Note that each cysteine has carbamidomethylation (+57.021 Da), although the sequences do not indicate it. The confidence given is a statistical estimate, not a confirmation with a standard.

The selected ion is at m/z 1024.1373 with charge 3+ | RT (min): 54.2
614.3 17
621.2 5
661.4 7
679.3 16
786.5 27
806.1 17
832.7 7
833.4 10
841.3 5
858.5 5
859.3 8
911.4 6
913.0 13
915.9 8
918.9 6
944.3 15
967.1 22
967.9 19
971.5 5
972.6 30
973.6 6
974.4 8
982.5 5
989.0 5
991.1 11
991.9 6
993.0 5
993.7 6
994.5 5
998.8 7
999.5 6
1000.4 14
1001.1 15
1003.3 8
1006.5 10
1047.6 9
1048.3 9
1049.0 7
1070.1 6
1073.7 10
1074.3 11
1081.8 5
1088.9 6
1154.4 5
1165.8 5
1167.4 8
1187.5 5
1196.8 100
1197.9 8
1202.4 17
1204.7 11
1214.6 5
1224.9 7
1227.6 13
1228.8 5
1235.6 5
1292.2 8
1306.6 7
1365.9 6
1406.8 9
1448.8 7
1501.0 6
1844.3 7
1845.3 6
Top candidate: GLP[+15.9949]GPP[+15.9949]GAPGP[+15.9949]QGFQGPPGEPGEP[+15.9949]GGSGPM[+15.9949]GPR (0.25) or GLP[+15.9949]GP[+15.9949]PGAP[+15.9949]GPQGFQGPPGEPGEP[+15.9949]GGSGPM[+15.9949]GPR (0.05)
Marked peaks (first sequence):
614.3,y13++
661.4,b8-H2O
679.3,b8
833.4,b10
944.3,y10
1073.7,y11
1074.3,b12
1187.5,y25-H2O++
1196.8,y25++
1227.6,y13
1228.8,y13 isotope
1365.9,y29++
1406.8,b15
1448.8,b32++

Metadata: Taxon: Mus musculus. Sample details: strain: C57BL/6J; material: soleus muscle; treatment: hypergravity. Protein cleavage by trypsin. These spectra were measured on LTQ Orbitrap Elite. Fragment masses are of low resolution, good to about 0.5 m/z.